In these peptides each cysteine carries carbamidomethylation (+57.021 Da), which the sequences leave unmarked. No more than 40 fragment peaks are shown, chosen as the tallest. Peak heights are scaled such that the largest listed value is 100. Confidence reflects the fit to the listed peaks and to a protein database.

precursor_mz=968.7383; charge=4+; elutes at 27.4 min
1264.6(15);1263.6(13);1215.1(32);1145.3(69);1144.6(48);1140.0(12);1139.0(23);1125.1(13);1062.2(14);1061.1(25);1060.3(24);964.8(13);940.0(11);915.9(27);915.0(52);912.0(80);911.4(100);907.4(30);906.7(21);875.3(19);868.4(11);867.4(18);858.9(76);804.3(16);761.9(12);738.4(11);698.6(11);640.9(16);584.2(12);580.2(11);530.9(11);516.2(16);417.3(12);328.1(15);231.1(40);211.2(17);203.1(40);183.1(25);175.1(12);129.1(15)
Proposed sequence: TEPLPDEHHQLVNIEYKPTVTQLENAASHYLER
Conf.: 90%
Modified residues: none
Chemical formula: C171H263N47O56
Cleavages seen: 12 of 32
Source protein: LD40415p (Dmel\CG14005, Q9VMM4)
Measured neutral mass: 3870.924 Da
Annotated peaks: {"y(1)": 175.1, "a(2)": 203.1, "b(2)": 231.1, "b(3)": 328.1, "y(3)": 417.3, "y(9)^2": 530.9, "y(4)": 580.2, "y(6)": 804.3, "y(22)^3": 858.9, "y(7)": 875.3, "y(16)^2": 915.0, "y(9) or y(18)^2": 1060.3, "y(19)^2": 1125.1, "y(29)^3": 1144.6}

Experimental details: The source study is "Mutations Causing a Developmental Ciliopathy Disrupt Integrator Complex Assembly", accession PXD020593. Species in the dataset: Drosophila melanogaster and Homo sapiens. The sample: strain: S2. Peptides were produced with trypsin as the protease. The experiment used Orbitrap Fusion as its mass spectrometer. Expect fragment mass errors of up to 0.5 m/z.